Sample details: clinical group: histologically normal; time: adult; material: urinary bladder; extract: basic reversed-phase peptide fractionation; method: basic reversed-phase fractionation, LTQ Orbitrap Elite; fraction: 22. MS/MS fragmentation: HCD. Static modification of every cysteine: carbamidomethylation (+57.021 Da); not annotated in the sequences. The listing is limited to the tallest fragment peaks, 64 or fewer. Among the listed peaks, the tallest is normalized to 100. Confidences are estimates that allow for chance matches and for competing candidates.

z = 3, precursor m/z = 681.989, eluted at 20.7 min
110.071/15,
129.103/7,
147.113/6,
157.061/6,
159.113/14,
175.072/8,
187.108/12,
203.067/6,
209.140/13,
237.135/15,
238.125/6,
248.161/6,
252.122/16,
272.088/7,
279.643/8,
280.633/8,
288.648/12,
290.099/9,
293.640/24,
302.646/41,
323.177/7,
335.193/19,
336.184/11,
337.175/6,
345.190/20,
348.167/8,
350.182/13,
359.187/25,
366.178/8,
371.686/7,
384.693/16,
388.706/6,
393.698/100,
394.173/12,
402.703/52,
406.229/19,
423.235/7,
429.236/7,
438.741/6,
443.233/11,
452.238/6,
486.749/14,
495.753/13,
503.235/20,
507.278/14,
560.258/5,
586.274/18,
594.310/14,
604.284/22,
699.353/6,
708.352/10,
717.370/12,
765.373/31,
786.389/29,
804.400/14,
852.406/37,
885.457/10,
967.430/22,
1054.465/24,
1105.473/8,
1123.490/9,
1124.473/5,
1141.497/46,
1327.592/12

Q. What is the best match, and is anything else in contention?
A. HVEHTLSVSSDSGNSTASTK (99%)

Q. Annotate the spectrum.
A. 147.113 y1 | 248.161 y2 | 335.193 y3 | 406.229 y4 | 507.278 y5 | 594.310 y6 | 708.352 y7 | 765.373 y8 | 852.406 y9 | 967.430 y10 | 1054.465 y11 | 1141.497 y12 | 1327.592 y14 | 237.135 b2 | 366.178 b3 | 503.235 b4 | 252.122 b4++ | 604.284 b5 | 302.646 b5++ | 717.370 b6 | 359.187 b6++ | 804.400 b7 | 402.703 b7++ | 452.238 b8++ | 495.753 b9++ | 129.103 y1-H2O | 1123.490 y12-H2O | 1124.473 y12-NH3 | 348.167 b3-H2O | 586.274 b5-H2O | 293.640 b5-H2O++ | 699.353 b6-H2O | 350.182 b6-H2O++ | 786.389 b7-H2O | 393.698 b7-H2O++ | 885.457 b8-H2O | 443.233 b8-H2O++ | 486.749 b9-H2O++ | 209.140 a2 | 157.061 int SS-H2O | 159.113 int SV-CO | 175.072 int SS | 187.108 int SV | 203.067 int SD | 272.088 int SSD-H2O | 290.099 int SSD | 110.071 Imm-H